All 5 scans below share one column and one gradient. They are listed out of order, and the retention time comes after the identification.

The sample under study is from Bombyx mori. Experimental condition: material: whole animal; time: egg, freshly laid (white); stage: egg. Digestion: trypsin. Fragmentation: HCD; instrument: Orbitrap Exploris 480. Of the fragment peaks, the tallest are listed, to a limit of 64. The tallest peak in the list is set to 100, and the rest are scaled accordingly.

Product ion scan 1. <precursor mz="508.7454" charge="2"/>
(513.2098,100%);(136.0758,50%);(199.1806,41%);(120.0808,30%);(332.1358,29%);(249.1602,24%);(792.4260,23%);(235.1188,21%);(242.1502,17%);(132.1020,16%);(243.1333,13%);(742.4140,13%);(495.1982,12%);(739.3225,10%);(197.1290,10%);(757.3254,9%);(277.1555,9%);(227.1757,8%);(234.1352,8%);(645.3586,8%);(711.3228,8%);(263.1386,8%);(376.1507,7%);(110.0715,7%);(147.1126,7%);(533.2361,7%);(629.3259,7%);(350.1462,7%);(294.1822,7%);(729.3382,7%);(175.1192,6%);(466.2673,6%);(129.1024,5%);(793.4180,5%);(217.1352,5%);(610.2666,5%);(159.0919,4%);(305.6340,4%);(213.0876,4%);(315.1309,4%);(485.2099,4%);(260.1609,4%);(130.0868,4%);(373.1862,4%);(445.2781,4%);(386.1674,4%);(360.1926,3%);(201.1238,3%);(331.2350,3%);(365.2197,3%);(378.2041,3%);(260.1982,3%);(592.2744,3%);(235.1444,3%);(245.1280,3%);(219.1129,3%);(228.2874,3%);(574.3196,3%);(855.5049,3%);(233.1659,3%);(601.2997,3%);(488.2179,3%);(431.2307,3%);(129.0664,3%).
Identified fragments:
y1: 132.1020
y2: 260.1609
b2: 235.1188
b3: 350.1462
b4: 513.2098
b5: 610.2666
b5 2+: 305.6340
b6: 757.3254
y2-H2O: 242.1502
y2-NH3: 243.1333
b3-H2O: 332.1358
b4-H2O: 495.1982
b6-H2O: 739.3225
a6: 729.3382
int(PD): 213.0876
int(PF-CO): 217.1352
int(PF): 245.1280
int(PFQ): 373.1862
int(PDY): 376.1507
imm(H): 110.0715
imm(F): 120.0808
imm(Y): 136.0758
Leading candidate: HPDYPFQL
Match probability: 0.99
Alternatives: none
Recorded at 88.4 min

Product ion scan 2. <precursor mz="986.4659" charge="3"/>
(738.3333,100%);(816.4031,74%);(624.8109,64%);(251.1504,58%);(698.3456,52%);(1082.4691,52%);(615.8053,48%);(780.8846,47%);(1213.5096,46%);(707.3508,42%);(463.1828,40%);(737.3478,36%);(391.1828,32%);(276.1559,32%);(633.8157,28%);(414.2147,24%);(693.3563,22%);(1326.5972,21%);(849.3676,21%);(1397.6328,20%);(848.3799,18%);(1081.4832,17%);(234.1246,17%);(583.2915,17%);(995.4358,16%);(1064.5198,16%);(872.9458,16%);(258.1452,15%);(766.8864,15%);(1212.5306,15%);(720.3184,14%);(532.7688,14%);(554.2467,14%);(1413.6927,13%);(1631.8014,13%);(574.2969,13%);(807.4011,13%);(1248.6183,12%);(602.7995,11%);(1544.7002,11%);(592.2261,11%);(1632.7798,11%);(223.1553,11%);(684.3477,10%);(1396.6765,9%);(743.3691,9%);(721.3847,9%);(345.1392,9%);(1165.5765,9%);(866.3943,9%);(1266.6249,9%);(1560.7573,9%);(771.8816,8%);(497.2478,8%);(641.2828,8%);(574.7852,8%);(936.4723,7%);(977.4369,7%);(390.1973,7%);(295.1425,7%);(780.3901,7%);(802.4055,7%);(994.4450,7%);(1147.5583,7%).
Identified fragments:
y2: 276.1559
y3: 391.1828
y4: 554.2467
y5: 641.2828
y6: 738.3333
y7: 866.3943
y8: 995.4358
y9: 1082.4691
y10: 1213.5096
y11: 1326.5972
y12: 1397.6328
y13: 1544.7002
b2: 251.1504
b3: 414.2147
b6: 721.3847
b8: 936.4723
b9 2+: 497.2478
b10: 1064.5198
b10 2+: 532.7688
b11: 1165.5765
b11 2+: 583.2915
b12: 1266.6249
b12 2+: 633.8157
b13: 1413.6927
b13 2+: 707.3508
b14: 1560.7573
b14 2+: 780.8846
b15: 1631.8014
b15 2+: 816.4031
b16 2+: 872.9458
y2-H2O: 258.1452
y6-H2O: 720.3184
y7-H2O: 848.3799
y7-NH3: 849.3676
b11-H2O: 1147.5583
b11-NH3 2+: 574.7852
b12-H2O: 1248.6183
b12-H2O 2+: 624.8109
b13-NH3: 1396.6765
b13-H2O 2+: 698.3456
b14-H2O 2+: 771.8816
b15-H2O 2+: 807.4011
a2: 223.1553
int(FF): 295.1425
int(SEQ): 345.1392
int(PSYN[Deamidated]): 463.1828
int(PSYN[Deamidated]E): 592.2261
Leading candidate: LHYIGHSQGATTFFALMSEQPSYN[Deamidated]EK
Match probability: 0.98
Alternatives: none
Recorded at 96.3 min

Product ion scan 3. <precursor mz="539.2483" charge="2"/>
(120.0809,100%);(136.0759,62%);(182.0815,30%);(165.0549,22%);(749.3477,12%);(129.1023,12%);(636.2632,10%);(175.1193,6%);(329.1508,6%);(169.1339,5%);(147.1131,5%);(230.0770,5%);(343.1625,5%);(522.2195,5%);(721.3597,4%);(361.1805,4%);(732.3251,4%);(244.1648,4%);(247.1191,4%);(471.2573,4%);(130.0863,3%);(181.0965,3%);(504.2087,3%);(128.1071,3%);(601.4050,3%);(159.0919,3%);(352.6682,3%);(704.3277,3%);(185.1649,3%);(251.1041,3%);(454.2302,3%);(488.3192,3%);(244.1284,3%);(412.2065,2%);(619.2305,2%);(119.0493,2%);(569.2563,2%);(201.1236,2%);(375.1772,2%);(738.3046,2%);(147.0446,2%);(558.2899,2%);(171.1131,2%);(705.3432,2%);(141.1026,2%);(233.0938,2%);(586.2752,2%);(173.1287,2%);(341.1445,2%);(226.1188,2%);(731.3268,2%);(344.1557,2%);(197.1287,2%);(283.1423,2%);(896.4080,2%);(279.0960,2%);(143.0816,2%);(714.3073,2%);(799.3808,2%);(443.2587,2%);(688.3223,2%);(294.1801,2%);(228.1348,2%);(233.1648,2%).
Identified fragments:
y1: 182.0815
y2: 329.1508
b2: 279.0960
b4: 522.2195
b5: 636.2632
b6: 749.3477
b6 2+: 375.1772
b7: 896.4080
b4-H2O: 504.2087
b5-NH3: 619.2305
b6-NH3: 732.3251
a2: 251.1041
int(NL): 228.1348
int(DN): 230.0770
int(DK): 244.1284
int(DNL): 343.1625
int(KDNL): 471.2573
imm(F): 120.0809
imm(Y): 136.0759
Leading candidate: YDKDNLFY
Match probability: 0.95
Alternatives: none
Recorded at 72.8 min

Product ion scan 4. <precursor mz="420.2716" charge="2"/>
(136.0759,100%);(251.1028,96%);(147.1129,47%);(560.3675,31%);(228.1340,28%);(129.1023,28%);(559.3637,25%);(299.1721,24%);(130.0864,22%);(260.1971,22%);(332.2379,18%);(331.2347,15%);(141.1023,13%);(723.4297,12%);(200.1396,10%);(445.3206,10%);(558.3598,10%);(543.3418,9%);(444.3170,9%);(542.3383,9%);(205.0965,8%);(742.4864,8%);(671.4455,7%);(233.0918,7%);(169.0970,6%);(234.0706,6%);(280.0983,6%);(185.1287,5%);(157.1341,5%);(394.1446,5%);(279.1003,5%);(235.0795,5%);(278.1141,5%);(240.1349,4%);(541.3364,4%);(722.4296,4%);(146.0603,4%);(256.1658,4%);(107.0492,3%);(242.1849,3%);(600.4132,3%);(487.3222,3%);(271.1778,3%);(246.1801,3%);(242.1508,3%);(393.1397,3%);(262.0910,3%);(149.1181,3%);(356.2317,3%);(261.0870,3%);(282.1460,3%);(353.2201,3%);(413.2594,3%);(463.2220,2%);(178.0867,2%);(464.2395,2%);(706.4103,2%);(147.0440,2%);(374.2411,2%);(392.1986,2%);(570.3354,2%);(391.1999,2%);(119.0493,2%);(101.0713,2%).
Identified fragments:
y1: 147.1129
y2: 246.1801
y3: 374.2411
y4: 487.3222
y5: 600.4132
y6: 671.4455
y7: 742.4864
b2: 169.0970
b3: 240.1349
b4: 353.2201
y1-H2O: 129.1023
y1-NH3: 130.0864
y3-H2O: 356.2317
a2: 141.1023
imm(Q): 101.0713
Leading candidate: PAALLQVK
Match probability: 0.99
Alternatives: none
Recorded at 66.0 min

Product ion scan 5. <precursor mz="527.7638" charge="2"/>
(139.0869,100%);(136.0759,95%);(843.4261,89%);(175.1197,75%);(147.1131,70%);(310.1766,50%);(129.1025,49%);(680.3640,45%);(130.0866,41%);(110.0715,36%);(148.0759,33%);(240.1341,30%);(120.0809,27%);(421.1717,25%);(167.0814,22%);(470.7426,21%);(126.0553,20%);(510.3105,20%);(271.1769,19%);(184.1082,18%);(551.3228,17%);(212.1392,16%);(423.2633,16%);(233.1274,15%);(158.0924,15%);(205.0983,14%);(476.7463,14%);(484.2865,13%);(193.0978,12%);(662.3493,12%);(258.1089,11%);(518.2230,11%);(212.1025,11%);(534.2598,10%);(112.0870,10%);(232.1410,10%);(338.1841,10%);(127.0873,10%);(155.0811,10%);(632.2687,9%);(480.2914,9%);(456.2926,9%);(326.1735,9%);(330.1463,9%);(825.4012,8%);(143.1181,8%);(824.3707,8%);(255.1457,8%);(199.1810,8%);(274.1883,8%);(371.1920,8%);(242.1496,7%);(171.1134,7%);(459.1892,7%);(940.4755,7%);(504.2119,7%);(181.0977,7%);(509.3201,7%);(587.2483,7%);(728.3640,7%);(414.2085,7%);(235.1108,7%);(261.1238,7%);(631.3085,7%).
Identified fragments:
y1: 147.1131
y2: 310.1766
y3: 423.2633
y4: 551.3228
y5: 680.3640
y6: 843.4261
y7: 940.4755
y7 2+: 470.7426
b2: 212.1025
b4: 504.2119
b5: 632.2687
y1-H2O: 129.1025
y1-NH3: 130.0866
y5-H2O: 662.3493
a2: 184.1082
int(EQI): 371.1920
int(YEQ): 421.1717
int(PYEQ): 518.2230
int(YEQI): 534.2598
int(PYEQI): 631.3085
imm(Y): 136.0759
Leading candidate: [Carbamidomethyl]-GPYEQIYK
Match probability: 0.90
Alternatives: none
Recorded at 49.8 min